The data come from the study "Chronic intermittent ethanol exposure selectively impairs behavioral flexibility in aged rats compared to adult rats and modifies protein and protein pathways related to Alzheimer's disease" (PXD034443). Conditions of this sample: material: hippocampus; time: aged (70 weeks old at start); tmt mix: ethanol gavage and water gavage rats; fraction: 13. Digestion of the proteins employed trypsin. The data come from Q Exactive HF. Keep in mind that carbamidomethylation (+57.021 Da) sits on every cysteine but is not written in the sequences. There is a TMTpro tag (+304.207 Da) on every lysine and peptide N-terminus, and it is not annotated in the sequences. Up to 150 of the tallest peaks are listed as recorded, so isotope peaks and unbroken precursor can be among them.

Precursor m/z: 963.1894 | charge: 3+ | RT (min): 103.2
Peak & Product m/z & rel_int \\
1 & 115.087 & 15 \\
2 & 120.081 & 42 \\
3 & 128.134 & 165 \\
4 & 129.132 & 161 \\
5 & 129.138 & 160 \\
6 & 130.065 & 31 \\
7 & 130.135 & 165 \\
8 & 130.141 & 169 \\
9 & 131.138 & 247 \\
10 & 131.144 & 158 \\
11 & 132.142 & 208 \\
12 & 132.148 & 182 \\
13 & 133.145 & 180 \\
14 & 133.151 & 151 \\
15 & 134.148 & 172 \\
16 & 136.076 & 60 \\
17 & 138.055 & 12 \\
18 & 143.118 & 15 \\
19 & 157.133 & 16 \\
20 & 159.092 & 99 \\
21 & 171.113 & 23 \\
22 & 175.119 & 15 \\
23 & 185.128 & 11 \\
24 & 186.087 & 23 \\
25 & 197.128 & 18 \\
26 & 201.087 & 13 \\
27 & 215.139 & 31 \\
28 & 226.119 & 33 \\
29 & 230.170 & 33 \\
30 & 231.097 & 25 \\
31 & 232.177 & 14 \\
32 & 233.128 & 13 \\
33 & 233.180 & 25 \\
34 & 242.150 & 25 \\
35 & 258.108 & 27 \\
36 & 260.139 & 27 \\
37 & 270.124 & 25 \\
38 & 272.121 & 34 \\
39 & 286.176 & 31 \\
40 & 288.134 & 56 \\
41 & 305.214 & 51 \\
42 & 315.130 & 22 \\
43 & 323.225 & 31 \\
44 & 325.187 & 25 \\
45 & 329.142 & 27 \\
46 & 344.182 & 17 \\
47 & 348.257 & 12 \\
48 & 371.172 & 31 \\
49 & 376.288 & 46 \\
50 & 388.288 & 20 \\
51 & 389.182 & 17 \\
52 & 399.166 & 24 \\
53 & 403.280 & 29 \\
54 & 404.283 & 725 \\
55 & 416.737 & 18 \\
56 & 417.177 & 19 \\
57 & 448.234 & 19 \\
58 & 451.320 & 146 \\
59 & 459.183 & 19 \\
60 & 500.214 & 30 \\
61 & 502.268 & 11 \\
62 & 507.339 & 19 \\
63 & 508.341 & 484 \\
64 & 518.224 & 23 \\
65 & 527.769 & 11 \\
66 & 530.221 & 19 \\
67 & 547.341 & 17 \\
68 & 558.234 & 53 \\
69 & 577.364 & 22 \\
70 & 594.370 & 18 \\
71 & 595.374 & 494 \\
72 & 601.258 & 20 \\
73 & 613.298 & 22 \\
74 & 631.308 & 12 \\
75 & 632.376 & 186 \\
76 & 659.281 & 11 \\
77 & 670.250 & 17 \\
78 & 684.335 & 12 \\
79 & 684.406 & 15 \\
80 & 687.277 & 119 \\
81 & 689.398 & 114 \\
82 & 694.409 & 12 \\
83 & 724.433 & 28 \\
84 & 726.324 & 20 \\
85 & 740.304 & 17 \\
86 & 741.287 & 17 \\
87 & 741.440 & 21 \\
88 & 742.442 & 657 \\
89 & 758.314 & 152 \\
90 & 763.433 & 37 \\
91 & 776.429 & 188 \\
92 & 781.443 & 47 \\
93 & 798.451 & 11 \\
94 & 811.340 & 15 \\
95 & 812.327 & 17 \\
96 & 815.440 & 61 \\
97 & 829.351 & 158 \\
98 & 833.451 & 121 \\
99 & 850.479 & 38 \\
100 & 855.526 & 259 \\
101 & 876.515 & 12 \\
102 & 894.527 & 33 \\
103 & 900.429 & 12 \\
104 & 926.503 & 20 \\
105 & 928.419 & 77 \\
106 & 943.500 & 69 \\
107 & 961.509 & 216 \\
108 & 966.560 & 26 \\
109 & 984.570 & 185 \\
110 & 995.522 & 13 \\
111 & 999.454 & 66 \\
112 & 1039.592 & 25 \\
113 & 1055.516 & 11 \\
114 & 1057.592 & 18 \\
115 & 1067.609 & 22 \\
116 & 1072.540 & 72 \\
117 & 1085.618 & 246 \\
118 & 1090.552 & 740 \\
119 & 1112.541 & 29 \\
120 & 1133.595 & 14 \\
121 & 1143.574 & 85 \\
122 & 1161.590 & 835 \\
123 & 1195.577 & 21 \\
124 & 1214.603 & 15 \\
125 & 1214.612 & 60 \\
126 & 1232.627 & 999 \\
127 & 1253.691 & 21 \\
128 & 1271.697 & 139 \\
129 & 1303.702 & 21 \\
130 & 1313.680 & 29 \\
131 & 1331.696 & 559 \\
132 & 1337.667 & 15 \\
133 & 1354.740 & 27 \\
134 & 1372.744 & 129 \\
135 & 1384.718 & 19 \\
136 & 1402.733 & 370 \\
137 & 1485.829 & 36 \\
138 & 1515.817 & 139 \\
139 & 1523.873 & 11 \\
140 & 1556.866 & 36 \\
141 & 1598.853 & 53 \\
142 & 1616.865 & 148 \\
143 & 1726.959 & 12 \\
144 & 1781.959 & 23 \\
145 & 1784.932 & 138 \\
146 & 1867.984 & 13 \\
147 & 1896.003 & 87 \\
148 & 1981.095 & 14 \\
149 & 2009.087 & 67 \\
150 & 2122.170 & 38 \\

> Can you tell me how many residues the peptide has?
22 residues in total.

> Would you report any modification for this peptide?
Nope.

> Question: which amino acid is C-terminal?
K (lysine).

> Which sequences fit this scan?
VPMGSGQEAAVAITWTEIFSGK [high]

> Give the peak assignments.
y1 at 451.32; y2 at 508.34; y3 at 595.37; y4 at 742.44; y5 at 855.53; y6 at 984.57; y7 at 1085.62; y8 at 1271.70; y9 at 1372.74; y10 at 1485.83; y11 at 1556.87; y13 at 1726.96; b1 at 404.28; b3 at 632.38; b4 at 689.40; b5 at 776.43; b6 at 833.45; b7 at 961.51; b8 at 1090.55; b9 at 1161.59; b10 at 1232.63; b11 at 1331.70; b12 at 1402.73; b13 at 1515.82; b14 at 1616.87; y3-H2O at 577.36; y4-H2O at 724.43; y6-H2O at 966.56; y7-H2O at 1067.61; y8-H2O at 1253.69; y9-H2O at 1354.74; b6-H2O at 815.44; b7-H2O at 943.50; b8-H2O at 1072.54; b9-H2O at 1143.57; b10-H2O at 1214.61; b11-H2O at 1313.68; b12-H2O at 1384.72; b14-H2O at 1598.85; b15-H2O at 1784.93; a1 at 376.29; a9 at 1133.60; a11 at 1303.70; AV-CO internal at 143.12; AI-CO internal at 157.13; AV internal at 171.11; AI internal at 185.13; GQ internal at 186.09; IT-H2O internal at 197.13; EA internal at 201.09; IT internal at 215.14; TE internal at 231.10; AAV internal at 242.15; QE internal at 258.11; TW-CO internal at 260.14; TW-H2O internal at 270.12; AIT internal at 286.18; TW internal at 288.13; GQE internal at 315.13; TEI internal at 344.18; TWT-H2O internal at 371.17; TWT internal at 389.18; WTE-H2O internal at 399.17; WTE internal at 417.18; ITWT internal at 502.27; TWTE internal at 518.22; PMGSGQ internal at 558.23; imm(F) at 120.08; imm(W) at 159.09; intact tag at 305.21; reporter at 128.13; reporter at 129.13; reporter at 129.14; reporter at 130.14; reporter at 130.14; reporter at 131.14; reporter at 131.14; reporter at 132.14; reporter at 132.15; reporter at 133.15; reporter at 133.15; reporter at 134.15

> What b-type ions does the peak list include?
b1, b3, b4, b5, b6, b7, b8, b9, b10, b11, b12, b13 and b14.

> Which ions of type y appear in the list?
y1, y2, y3, y4, y5, y6, y7, y8, y9, y10, y11 and y13.

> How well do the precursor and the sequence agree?
m/z (calc) = 963.1888; error = +0.6 ppm.

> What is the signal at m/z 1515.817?
Ion: b13. m/z: 1515.817. Corresponds to the first 13 residues (VPMGSGQEAAVAI), charge 1+.